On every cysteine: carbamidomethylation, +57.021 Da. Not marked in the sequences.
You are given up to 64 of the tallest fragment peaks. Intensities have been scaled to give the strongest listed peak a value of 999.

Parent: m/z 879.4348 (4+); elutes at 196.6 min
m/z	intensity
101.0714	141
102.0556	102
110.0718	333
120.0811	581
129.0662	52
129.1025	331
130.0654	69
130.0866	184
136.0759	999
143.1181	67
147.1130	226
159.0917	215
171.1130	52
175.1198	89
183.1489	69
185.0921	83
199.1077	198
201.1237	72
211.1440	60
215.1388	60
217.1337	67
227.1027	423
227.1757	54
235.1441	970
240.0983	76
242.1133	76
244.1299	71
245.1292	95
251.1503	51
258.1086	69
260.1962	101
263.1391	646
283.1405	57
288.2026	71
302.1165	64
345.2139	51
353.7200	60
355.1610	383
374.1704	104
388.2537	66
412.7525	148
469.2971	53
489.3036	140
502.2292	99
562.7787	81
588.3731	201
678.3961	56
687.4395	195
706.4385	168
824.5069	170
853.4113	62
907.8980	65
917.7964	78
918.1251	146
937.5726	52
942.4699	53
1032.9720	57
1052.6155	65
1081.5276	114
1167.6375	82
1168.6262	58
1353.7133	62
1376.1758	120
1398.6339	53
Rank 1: YVFPEQPGQEGRLDLDSTEWDDIHVVTGALK
Posterior probability: 90%
Modified residues: none; Formula: C157H236N40O52; Monoisotopic mass: 3513.7052 Da; Error: +1.4 ppm; Bonds covered: 13 of 30; Source protein: Rho GTPase-activating protein 9 (ARHGAP9, Q9BRR9); Observed mass: 3513.710 Da
Interpreted peaks: 101.0714 -> imm Q; 102.0556 -> imm E; 110.0718 -> imm H; 120.0811 -> imm F; 129.0662 -> int GA; 129.1025 -> y1-18; 130.0866 -> y1-17; 136.0759 -> imm Y; 147.1130 -> y1; 159.0917 -> imm W; 199.1077 -> int PE-28; 201.1237 -> int VT; 227.1027 -> int PE; 235.1441 -> a2; 240.0983 -> int EQ-18; 245.1292 -> b2-18; 251.1503 -> int IH; 258.1086 -> int EQ; 260.1962 -> y2; 263.1391 -> b2; 283.1405 -> int QPG; 355.1610 -> int PEQ; 374.1704 -> int FPE; 388.2537 -> y4; 412.7525 -> y8^2; 469.2971 -> y9^2; 489.3036 -> y5; 502.2292 -> int FPEQ; 588.3731 -> y6; 687.4395 -> y7; 824.5069 -> y8; 917.7964 -> y25^3; 918.1251 -> y25^3 13C; 937.5726 -> y9; 1052.6155 -> y10; 1167.6375 -> y11; 1353.7133 -> y12; 1376.1758 -> y25^2

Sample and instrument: Sampled organism(s): Homo sapiens. Peptides were produced with trypsin as the protease. Precursor fragmentation: HCD.